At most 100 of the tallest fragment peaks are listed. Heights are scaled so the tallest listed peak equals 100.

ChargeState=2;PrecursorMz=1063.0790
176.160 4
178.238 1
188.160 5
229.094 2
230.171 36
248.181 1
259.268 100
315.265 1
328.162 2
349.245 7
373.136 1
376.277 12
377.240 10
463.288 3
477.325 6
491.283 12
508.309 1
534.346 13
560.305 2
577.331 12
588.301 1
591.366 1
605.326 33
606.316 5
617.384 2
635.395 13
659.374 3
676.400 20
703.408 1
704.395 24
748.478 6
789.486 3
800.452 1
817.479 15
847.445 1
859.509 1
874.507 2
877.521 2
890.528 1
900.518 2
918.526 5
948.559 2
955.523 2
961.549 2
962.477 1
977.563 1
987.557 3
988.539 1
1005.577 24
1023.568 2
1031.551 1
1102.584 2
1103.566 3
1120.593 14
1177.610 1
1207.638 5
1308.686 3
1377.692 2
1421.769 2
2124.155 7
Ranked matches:
* (+229.16)-FNNVLTSN(+0.98)GAEITGTK(+229.16) - moderate, 65%
Measured neutral mass: 2124.143 Da
Peaks accounted for: 229.094: NN internal, 230.171: tag ion, 328.162: NNV internal, 349.245: a(1), 373.136: N(+0.98)GAE internal, 376.277: y(1), 377.240: b(1), 463.288: a(2), 477.325: y(2), 491.283: b(2), 534.346: y(3), 577.331: a(3), 588.301: b(3)-NH3, 605.326: b(3), 617.384: y(4)-H2O, 635.395: y(4), 676.400: a(4), 704.395: b(4), 748.478: y(5), 789.486: a(5), 800.452: b(5)-NH3, 817.479: b(5), 859.509: y(6)-H2O, 877.521: y(6), 890.528: a(6), 900.518: b(6)-H2O, 918.526: b(6), 948.559: y(7), 987.557: b(7)-H2O, 988.539: b(7)-NH3, 1005.577: y(8), 1102.584: b(8)-H2O, 1103.566: b(8)-NH3, 1120.593: b(8), 1177.610: b(9), 1207.638: y(10), 1308.686: y(11), 1377.692: b(11), 1421.769: y(12)

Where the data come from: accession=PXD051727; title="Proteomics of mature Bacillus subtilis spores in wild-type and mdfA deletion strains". Source species: Bacillus subtilis PY79. Conditions of this sample: strain: PY79; material: mature spores; extract: high pH reversed-phase peptide fraction; fraction: 4. The protease used was trypsin. The peptides were measured on Orbitrap Fusion.